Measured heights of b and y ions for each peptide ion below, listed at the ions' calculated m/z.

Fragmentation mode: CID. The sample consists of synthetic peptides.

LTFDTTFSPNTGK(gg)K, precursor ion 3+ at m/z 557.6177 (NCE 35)
    [215.139,80] "b2"
    [379.711,170] "y6 2+"
    [423.227,90] "y7 2+"
    [446.272,20] "y3"
    [477.234,10] "b4"
    [496.762,30] "y8 2+"
    [547.320,40] "y4"
    [597.809,30] "y10 2+"
    [655.323,80] "y11 2+"
    [661.363,30] "y5"
    [679.330,10] "b6"
    [728.857,999] "y12 2+"
    [758.416,70] "y6"
    [779.381,190] "y13 2+"
    [826.398,20] "b7"
    [845.448,20] "y7"
    [913.430,10] "b8"

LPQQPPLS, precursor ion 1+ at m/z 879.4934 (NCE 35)
    [316.187,80] "y3"
    [339.203,20] "b3"
    [413.239,999] "y4"
    [467.261,230] "b4"
    [541.298,40] "y5"
    [564.314,50] "b5"
    [661.367,50] "b6"
    [669.357,40] "y6"
    [766.409,100] "y7"
    [774.451,260] "b7"

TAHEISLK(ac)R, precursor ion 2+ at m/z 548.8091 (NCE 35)
    [175.119,20] "y1"
    [310.151,80] "b3"
    [345.224,40] "y2"
    [439.194,150] "b4"
    [458.309,40] "y3"
    [461.753,10] "b8 2+"
    [462.767,999] "y7 2+"
    [498.285,40] "y8 2+"
    [545.341,50] "y4"
    [639.310,20] "b6"
    [658.425,250] "y5"
    [752.394,20] "b7"
    [787.467,240] "y6"
    [922.499,20] "b8"
    [924.526,20] "y7"

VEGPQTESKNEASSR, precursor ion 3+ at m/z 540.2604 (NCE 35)
    [229.118,120] "b2"
    [286.140,10] "b3"
    [349.183,30] "y3"
    [420.220,70] "y4"
    [439.720,40] "y8 2+"
    [504.241,20] "y9 2+"
    [511.251,10] "b5"
    [549.263,20] "y5"
    [554.765,40] "y10 2+"
    [600.281,30] "b11 2+"
    [635.799,10] "b12 2+"
    [663.306,20] "y6"
    [667.321,60] "y12 2+"
    [695.831,999] "y13 2+"
    [760.353,210] "y14 2+"

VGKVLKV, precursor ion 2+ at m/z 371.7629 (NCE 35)
    [118.086,110] "y1"
    [157.097,70] "b2"
    [246.181,220] "y2"
    [285.192,160] "b3"
    [293.718,300] "y5 2+"
    [313.223,649] "b6 2+"
    [322.229,999] "y6 2+"
    [359.265,130] "y3"
    [384.261,130] "b4"
    [458.334,220] "y4"
    [497.345,370] "b5"
    [586.429,80] "y5"
    [625.440,380] "b6"
    [643.450,809] "y6"

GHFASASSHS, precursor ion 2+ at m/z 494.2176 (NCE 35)
    [195.088,538] "b2"
    [323.643,77] "y7 2+"
    [342.156,384] "b3"
    [413.193,307] "b4"
    [417.173,154] "y4"
    [441.696,768] "b9 2+"
    [465.707,999] "y9 2+"
    [488.210,77] "y5"
    [575.242,230] "y6"
    [646.279,538] "y7"
    [793.348,845] "y8"

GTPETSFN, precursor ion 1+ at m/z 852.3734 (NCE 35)
    [280.129,10] "y2"
    [468.209,110] "y4"
    [486.219,40] "b5"
    [573.251,80] "b6"
    [694.304,999] "y6"
    [720.320,210] "b7"

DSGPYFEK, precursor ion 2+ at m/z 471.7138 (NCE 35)
    [147.113,130] "y1"
    [203.066,270] "b2"
    [260.088,80] "b3"
    [276.155,110] "y2"
    [342.174,350] "y5 2+"
    [357.140,40] "b4"
    [370.684,360] "y6 2+"
    [414.200,180] "y7 2+"
    [423.224,160] "y3"
    [520.204,80] "b5"
    [586.287,80] "y4"
    [667.272,70] "b6"
    [683.340,519] "y5"
    [740.361,999] "y6"
    [796.315,180] "b7"
    [827.393,10] "y7"

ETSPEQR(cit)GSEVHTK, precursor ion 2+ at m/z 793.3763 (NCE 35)
    [248.160,70] "y2"
    [385.219,180] "y3"
    [484.288,140] "y4"
    [521.767,40] "y9 2+"
    [544.225,20] "b5"
    [586.289,10] "y10 2+"
    [613.330,330] "y5"
    [634.815,999] "y11 2+"
    [669.800,130] "b12 2+"
    [672.284,60] "b6"
    [678.331,639] "y12 2+"
    [700.362,80] "y6"
    [720.323,80] "b13 2+"
    [728.855,140] "y13 2+"
    [757.384,979] "y7"
    [829.369,20] "b7"
    [914.469,140] "y8"
    [1042.528,70] "y9"
    [1102.465,20] "b10"
    [1171.570,10] "y10"
    [1201.533,70] "b11"
    [1268.623,50] "y11"
    [1338.592,80] "b12"
    [1439.640,30] "b13"

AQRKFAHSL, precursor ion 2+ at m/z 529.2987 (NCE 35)
    [219.134,20] "y2"
    [356.204,80] "b3"
    [420.235,999] "b7 2+"
    [427.230,30] "y4"
    [429.751,50] "y7 2+"
    [463.751,460] "b8 2+"
    [484.299,50] "b4"
    [493.780,20] "y8 2+"
    [574.298,20] "y5"
    [631.367,60] "b5"
    [702.393,130] "y6"
    [839.464,60] "b7"

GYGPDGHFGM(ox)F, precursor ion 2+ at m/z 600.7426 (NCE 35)
    [221.092,30] "b2"
    [278.114,40] "b3"
    [313.122,20] "y2"
    [370.143,20] "y3"
    [462.189,220] "y8 2+"
    [490.193,60] "b5"
    [490.700,999] "y9 2+"
    [517.212,70] "y4"
    [518.203,220] "b10 2+"
    [547.215,20] "b6"
    [572.232,40] "y10 2+"
    [684.274,70] "b7"
    [711.292,130] "y6"
    [826.319,20] "y7"
    [831.342,50] "b8"
    [888.363,40] "b9"
    [923.372,110] "y8"
    [980.393,240] "y9"
    [1035.399,30] "b10"

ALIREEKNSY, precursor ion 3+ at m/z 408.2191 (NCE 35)
    [185.128,80] "b2"
    [385.172,10] "y6 2+"
    [463.222,30] "y7 2+"
    [511.251,70] "y4"
    [519.764,999] "y8 2+"
    [576.306,40] "y9 2+"

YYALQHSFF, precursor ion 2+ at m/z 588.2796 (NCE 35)
    [166.086,40] "y1"
    [313.155,130] "y2"
    [327.134,420] "b2"
    [388.690,80] "b6 2+"
    [389.698,30] "y6 2+"
    [398.171,210] "b3"
    [400.187,30] "y3"
    [425.216,90] "y7 2+"
    [432.206,40] "b7 2+"
    [505.740,699] "b8 2+"
    [506.748,50] "y8 2+"
    [511.255,90] "b4"
    [537.246,220] "y4"
    [639.314,80] "b5"
    [665.304,150] "y5"
    [776.373,100] "b6"
    [778.388,270] "y6"
    [849.425,999] "y7"
    [863.405,110] "b7"
    [1010.473,569] "b8"
    [1012.489,60] "y8"

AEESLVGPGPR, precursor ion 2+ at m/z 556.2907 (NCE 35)
    [201.087,70] "b2"
    [272.172,20] "y2"
    [329.193,30] "y3"
    [330.130,60] "b3"
    [417.162,30] "b4"
    [426.246,240] "y4"
    [456.251,110] "y9 2+"
    [483.267,999] "y5"
    [520.772,10] "y10 2+"
    [530.246,270] "b5"
    [582.336,569] "y6"
    [629.314,500] "b6"
    [686.336,150] "b7"
    [695.420,70] "y7"
    [782.452,110] "y8"
    [783.388,80] "b8"
    [840.410,20] "b9"
    [911.495,130] "y9"